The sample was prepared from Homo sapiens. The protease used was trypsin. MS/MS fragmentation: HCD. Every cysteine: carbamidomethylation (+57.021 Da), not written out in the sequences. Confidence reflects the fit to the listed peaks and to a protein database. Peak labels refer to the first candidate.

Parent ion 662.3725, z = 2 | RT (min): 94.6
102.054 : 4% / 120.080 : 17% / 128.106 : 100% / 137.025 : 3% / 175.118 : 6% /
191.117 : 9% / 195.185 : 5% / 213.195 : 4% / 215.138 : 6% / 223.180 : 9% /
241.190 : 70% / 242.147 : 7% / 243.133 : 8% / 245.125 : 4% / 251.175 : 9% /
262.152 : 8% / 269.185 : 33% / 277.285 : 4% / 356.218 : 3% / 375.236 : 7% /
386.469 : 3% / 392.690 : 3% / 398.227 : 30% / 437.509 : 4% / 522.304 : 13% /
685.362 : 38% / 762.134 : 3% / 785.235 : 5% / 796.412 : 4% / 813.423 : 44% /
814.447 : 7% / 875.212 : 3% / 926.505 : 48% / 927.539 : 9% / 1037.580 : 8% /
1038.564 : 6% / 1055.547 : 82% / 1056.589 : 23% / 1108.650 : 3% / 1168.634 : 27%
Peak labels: 102.054: imm(E), 120.080: imm(F), 128.106: a1, 175.118: y1, 215.138: internal LE-CO, 241.190: a2, 242.147: internal LQ, 243.133: internal LE, 245.125: y2-NH3, 251.175: b2-H2O, 262.152: y2, 269.185: b2, 356.218: internal LEL, 375.236: y3, 398.227: b3, 522.304: y4, 685.362: y5, 813.423: y6, 926.505: y7, 1055.547: y8, 1168.634: y9
What it could be:
1) [Acetyl]-LLELQYFISR (high)
Formula: C63H98N14O17; Theoretical neutral mass: 1322.7234 Da; Matched intensity: 83%; Organism: Homo sapiens; Measured neutral mass: 1322.730 Da; Order not fixed by the main ion series: none